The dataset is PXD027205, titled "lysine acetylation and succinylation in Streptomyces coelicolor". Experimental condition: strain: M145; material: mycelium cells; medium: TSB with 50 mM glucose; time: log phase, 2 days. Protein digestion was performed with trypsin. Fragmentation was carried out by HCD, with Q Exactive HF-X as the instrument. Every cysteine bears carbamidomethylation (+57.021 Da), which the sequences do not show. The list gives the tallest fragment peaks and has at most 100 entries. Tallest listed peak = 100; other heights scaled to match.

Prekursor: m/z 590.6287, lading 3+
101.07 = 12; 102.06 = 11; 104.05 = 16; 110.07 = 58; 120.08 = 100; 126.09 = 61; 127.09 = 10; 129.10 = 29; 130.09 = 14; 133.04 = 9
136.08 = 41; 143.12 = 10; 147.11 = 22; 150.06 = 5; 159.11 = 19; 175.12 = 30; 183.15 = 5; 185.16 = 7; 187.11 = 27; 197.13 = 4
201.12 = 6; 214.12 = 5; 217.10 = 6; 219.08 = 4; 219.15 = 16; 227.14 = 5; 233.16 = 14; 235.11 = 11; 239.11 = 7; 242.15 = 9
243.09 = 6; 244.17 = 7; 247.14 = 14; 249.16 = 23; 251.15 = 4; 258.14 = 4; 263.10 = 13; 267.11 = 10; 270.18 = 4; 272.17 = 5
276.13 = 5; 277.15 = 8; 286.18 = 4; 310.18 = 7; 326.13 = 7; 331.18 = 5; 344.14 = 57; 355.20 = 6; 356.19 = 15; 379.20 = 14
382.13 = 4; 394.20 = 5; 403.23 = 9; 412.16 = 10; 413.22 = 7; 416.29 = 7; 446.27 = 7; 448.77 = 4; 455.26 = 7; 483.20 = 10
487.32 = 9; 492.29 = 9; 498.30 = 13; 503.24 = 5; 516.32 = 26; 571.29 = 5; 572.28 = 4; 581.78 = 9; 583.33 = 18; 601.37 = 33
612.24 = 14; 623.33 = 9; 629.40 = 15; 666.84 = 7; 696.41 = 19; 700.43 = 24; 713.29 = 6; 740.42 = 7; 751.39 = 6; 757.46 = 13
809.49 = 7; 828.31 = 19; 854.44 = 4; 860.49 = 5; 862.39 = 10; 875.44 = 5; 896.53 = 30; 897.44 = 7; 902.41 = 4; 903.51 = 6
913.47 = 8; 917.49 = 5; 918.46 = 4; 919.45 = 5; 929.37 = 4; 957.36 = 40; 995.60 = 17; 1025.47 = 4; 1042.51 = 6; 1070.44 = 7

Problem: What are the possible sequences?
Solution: (-17.03)-QYHAETDEIVNAK(+42.01)VK
Match confidence: firm

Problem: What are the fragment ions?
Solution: 147.11 y1 | 416.29 y3 | 487.32 y4 | 244.17 y4++ | 601.37 y5 | 700.43 y6 | 412.16 b3 | 483.20 b4 | 612.24 b5 | 713.29 b6 | 828.31 b7 | 957.36 b8 | 1070.44 b9 | 129.10 y1-H2O | 130.09 y1-NH3 | 929.37 a8 | 356.19 internal-NAK(+42.01) | 455.26 internal-VNAK(+42.01) | 101.07 Q immonium | 102.06 E immonium | 110.07 H immonium | 126.09 K(ac)-NH3 immonium | 136.08 Y immonium | 143.12 K(ac) immonium

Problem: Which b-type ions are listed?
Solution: b3, b4, b5, b6, b7, b8 and b9.